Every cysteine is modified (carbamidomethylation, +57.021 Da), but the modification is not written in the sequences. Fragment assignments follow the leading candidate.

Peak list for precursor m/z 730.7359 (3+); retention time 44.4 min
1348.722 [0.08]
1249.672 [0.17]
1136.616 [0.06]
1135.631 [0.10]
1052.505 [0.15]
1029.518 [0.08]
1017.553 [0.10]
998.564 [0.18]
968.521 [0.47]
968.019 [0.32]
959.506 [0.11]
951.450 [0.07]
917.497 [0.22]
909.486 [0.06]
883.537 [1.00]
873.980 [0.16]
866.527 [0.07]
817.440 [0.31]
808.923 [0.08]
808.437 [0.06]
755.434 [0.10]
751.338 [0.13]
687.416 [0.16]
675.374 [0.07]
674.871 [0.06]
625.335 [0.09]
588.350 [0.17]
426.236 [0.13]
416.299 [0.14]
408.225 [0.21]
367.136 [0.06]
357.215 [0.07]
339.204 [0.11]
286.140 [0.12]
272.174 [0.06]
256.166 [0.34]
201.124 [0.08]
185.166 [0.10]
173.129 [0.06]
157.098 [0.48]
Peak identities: y3 = 416.299, y5 = 588.350, y6 = 687.416, y8 = 883.537, y9 = 998.564, y10 = 1135.631, y11 = 1249.672, y11^2 = 625.335, y12^2 = 674.871, y15^2 = 817.440, y16^2 = 873.980, y17^2 = 917.497, y18^2 = 968.019, y19^2 = 1017.553, b1 = 157.098, b2 = 256.166, b3 = 357.215, y15-H2O^2 = 808.437, y15-NH3^2 = 808.923, y18-NH3^2 = 959.506, b3-H2O = 339.204, b4-H2O = 426.236, VT-CO internal = 173.129, VT internal = 201.124, IGD internal = 286.140, NHD internal = 367.136, y12^2 isotope = 675.374, y18^2 isotope = 968.521
Candidate: (carb)-LVTSIGDIVNHDPVVGDRLK
Confidence in the match: 90%
Formula: C95H160N28O31
Theoretical neutral mass: 2189.1804 Da
Intensity explained: 82%
Cleavages seen: 13 of 19
Order not shown by the fragments: G6-I8, P13-V14, G16-D17, R18-K20

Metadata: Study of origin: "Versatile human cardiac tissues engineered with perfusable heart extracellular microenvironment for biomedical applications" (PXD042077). Source organism: Sus scrofa domesticus. Experimental condition: material: decellularized heart extracellular matrix hydrogel. Proteins were digested with trypsin. These are HCD spectra acquired on Q Exactive HF.